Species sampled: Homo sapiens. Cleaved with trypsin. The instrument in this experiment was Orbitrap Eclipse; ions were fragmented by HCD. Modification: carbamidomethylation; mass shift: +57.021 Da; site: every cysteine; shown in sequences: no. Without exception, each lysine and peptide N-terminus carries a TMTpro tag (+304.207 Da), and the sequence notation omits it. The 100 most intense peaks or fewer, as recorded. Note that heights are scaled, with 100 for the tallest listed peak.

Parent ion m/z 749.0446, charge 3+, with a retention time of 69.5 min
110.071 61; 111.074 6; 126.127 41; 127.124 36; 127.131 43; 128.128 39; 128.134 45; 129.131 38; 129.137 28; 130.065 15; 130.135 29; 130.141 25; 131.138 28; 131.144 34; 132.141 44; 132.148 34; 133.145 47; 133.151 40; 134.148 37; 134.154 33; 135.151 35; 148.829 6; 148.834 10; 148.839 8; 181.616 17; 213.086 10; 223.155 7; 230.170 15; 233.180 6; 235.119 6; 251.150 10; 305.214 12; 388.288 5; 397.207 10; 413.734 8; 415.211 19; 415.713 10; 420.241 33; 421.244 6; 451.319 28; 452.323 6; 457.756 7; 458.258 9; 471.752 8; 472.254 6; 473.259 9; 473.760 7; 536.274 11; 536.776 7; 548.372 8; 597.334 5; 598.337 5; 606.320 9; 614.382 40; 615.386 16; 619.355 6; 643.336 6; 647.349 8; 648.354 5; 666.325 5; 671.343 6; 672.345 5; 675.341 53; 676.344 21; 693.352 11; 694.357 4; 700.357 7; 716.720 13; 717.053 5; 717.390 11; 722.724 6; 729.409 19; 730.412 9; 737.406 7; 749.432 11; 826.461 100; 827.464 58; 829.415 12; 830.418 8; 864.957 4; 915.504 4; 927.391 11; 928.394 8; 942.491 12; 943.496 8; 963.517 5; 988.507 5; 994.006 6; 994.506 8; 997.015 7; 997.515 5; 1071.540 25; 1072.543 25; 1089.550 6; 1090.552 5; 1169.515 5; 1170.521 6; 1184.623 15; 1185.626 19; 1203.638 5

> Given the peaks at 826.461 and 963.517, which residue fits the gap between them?
That is a gap of 137.056, so it matches histidine (H) (residue mass 137.059).

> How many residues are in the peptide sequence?
Number of residues: 13.

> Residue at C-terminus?
Lysine, i.e. K.

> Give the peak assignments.
110.07 is imm. H, 111.07 is imm. H 13C, 126.13 is reporter, 127.12 is reporter, 127.13 is reporter, 128.13 is reporter, 128.13 is reporter, 129.13 is reporter, 129.14 is reporter, 130.14 is reporter, 130.14 is reporter, 131.14 is reporter, 131.14 is reporter, 132.14 is reporter, 132.15 is reporter, 133.15 is reporter, 133.15 is reporter, 134.15 is reporter, 134.15 is reporter, 135.15 is reporter, 213.09 is int. PD, 223.16 is int. LH-CO, 235.12 is int. HP, 251.15 is int. LH, 305.21 is intact tag, 397.21 is int. PGLE, 413.73 is y4²⁺, 420.24 is b1, 421.24 is b1 13C, 451.32 is y1, 452.32 is y1 13C, 473.26 is y5-H2O²⁺, 473.76 is y5-H2O²⁺ 13C, 606.32 is b2, 614.38 is y2, 615.39 is y2 13C, 647.35 is int. PGLELH, 648.35 is int. PGLELH 13C, 675.34 is b3-H3PO4, 676.34 is b3-H3PO4 13C, 729.41 is y3, 730.41 is y3 13C, 826.46 is y4, 827.46 is y4 13C, 829.42 is b5-H3PO4, 830.42 is b5-H3PO4 13C, 927.39 is b5, 928.39 is b5 13C, 942.49 is b6-H3PO4, 943.50 is b6-H3PO4 13C, 963.52 is y5, 1071.54 is b7-H3PO4, 1072.54 is b7-H3PO4 13C, 1169.52 is b7, 1170.52 is b7 13C, 1184.62 is b8-H3PO4, 1185.63 is b8-H3PO4 13C

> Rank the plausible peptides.
DWS[+79.9663]PGLELHPDYK [0.99]

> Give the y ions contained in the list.
y1, y2, y3, y4 and y5.

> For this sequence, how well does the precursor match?
theoretical_mz=749.0444; error=+0.3 ppm.